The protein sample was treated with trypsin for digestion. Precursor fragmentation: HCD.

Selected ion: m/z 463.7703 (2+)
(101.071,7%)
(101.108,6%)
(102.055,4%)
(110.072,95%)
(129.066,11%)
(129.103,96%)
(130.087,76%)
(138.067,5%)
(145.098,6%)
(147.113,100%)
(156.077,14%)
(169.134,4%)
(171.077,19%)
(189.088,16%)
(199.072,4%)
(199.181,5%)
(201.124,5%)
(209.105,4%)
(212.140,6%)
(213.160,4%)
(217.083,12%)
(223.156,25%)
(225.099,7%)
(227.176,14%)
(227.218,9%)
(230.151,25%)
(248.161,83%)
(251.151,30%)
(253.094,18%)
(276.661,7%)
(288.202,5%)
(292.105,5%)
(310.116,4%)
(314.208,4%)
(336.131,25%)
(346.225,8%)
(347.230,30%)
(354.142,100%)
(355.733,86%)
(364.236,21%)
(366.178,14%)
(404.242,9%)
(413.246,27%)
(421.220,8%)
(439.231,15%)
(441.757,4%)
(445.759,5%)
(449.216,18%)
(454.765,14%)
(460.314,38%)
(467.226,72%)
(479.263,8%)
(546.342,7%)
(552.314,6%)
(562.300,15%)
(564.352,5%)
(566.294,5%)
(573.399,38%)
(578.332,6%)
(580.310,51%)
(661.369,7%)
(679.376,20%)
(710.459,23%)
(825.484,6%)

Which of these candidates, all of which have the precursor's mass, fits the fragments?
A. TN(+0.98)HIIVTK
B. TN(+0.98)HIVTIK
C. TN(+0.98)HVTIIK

A; TN(+0.98)HIIVTK.

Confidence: 0.99
Peak annotations:
m/z 101.108: imm. K
m/z 110.072: imm. H
m/z 129.103: y1-H2O
m/z 130.087: y1-NH3
m/z 147.113: y1
m/z 189.088: a2
m/z 199.072: b2-H2O
m/z 199.181: internal II-CO
m/z 201.124: internal VT
m/z 213.160: internal IV
m/z 217.083: b2
m/z 223.156: internal HI-CO
m/z 225.099: internal N(+0.98)H-CO
m/z 227.176: internal II
m/z 230.151: y2-H2O
m/z 248.161: y2
m/z 251.151: internal HI
m/z 253.094: internal N(+0.98)H
m/z 314.208: internal IVT
m/z 336.131: b3-H2O
m/z 347.230: y3
m/z 354.142: b3
m/z 355.733: y6++
m/z 364.236: internal HII
m/z 366.178: internal N(+0.98)HI
m/z 404.242: y7-H2O++
m/z 413.246: y7++
m/z 439.231: a4
m/z 449.216: b4-H2O
m/z 454.765: p-H2O++
m/z 460.314: y4
m/z 467.226: b4
m/z 479.263: internal N(+0.98)HII
m/z 552.314: a5
m/z 562.300: b5-H2O
m/z 573.399: y5
m/z 580.310: b5
m/z 661.369: b6-H2O
m/z 679.376: b6
m/z 710.459: y6
m/z 825.484: y7